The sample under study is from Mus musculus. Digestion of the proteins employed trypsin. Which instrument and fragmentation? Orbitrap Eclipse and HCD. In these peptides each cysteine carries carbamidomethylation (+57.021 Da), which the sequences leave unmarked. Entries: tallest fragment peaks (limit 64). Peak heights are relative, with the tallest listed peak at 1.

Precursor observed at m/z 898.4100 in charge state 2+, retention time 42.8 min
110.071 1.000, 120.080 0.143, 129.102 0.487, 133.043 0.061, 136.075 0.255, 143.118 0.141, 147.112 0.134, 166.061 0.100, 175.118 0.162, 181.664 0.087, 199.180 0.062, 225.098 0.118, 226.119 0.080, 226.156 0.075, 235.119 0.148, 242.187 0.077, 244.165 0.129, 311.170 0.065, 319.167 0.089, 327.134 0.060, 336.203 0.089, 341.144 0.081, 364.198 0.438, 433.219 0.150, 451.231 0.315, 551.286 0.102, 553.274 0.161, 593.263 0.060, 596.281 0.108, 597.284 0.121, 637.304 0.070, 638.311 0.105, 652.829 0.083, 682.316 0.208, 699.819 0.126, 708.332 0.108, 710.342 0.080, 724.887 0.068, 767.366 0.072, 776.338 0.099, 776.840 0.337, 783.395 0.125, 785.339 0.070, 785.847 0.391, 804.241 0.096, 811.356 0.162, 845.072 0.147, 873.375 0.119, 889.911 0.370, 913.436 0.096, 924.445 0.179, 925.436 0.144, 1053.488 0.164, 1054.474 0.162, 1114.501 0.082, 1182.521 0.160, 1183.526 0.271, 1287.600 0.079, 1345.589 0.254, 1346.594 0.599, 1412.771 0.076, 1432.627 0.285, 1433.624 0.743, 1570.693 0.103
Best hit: [+27.9949]-VVHSYEELEENYTR
Est. probability: 85%
Chemical formula: C78H114N20O29 | Monoisotopic mass: 1794.8061 Da | Mass error: -0.3 ppm | Explained intensity: 46% | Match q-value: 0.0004 | Neutral mass: 1794.805 Da | Order not fixed by the main ion series: V1-V2, N11-T13
Annotation: 110.07 immonium H, 136.08 immonium Y, 175.12 y1, 225.10 internal HS, 336.20 a3, 364.20 b3, 433.22 b4-H2O, 451.23 b4, 553.27 y4, 596.28 b5-H2O, 682.32 y5, 776.34 y12-H2O 2+, 776.84 y12-NH3 2+, 785.34 y12 2+, 811.36 y6, 889.91 precursor-NH3 2+, 924.45 y7, 1053.49 y8, 1114.50 b9, 1182.52 y9, 1345.59 y10, 1432.63 y11